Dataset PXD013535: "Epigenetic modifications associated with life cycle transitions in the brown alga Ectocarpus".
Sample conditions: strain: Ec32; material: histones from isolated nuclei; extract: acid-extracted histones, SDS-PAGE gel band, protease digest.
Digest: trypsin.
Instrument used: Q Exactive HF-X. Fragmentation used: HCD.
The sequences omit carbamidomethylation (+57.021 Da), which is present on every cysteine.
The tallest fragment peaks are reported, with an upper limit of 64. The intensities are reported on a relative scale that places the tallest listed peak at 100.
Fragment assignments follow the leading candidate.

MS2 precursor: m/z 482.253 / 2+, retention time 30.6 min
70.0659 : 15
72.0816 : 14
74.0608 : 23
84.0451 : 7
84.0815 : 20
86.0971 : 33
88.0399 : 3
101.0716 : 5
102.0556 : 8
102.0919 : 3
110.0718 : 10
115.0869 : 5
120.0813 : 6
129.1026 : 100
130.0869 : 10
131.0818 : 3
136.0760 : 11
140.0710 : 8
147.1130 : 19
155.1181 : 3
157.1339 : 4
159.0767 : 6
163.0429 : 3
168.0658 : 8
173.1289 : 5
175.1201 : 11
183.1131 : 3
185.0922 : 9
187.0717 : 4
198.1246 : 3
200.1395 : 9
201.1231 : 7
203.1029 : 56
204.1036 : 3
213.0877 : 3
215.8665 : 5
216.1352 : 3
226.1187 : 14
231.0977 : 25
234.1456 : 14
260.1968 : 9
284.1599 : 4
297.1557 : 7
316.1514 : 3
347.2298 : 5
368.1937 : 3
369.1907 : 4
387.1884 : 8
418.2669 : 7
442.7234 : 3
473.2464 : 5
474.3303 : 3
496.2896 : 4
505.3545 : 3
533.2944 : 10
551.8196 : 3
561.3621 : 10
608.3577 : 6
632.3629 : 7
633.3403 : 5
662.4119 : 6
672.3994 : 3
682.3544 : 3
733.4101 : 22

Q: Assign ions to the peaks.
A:
* 72.0816 = imm. V
* 74.0608 = a1
* 84.0451 = imm. E-H2O
* 84.0815 = imm. K-NH3
* 86.0971 = imm. L/I
* 88.0399 = imm. D
* 102.0556 = imm. E
* 129.1026 = y1-H2O
* 130.0869 = y1-NH3
* 147.1130 = y1
* 159.0767 = internal-DA-CO
* 187.0717 = internal-DA
* 201.1231 = y4-NH3²⁺
* 203.1029 = a2
* 204.1036 = a2 M+1
* 213.0877 = b2-H2O
* 216.1352 = y2-H2O
* 231.0977 = b2
* 234.1456 = y2
* 316.1514 = internal-TVD
* 347.2298 = y3
* 387.1884 = internal-TVDA
* 418.2669 = y4
* 473.2464 = parent-H2O²⁺
* 533.2944 = y5
* 632.3629 = y6
* 733.4101 = y7

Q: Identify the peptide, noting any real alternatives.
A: TETVDALSK (prob. 99%)
Apparently also in the isolation window: AKPQAADTTSTILK/3 at m/z 482.27, with b2 200.1395, y2 260.1968, y4 474.3303, b5 496.2896, y5 561.3621, y6 662.4119, b7 682.3544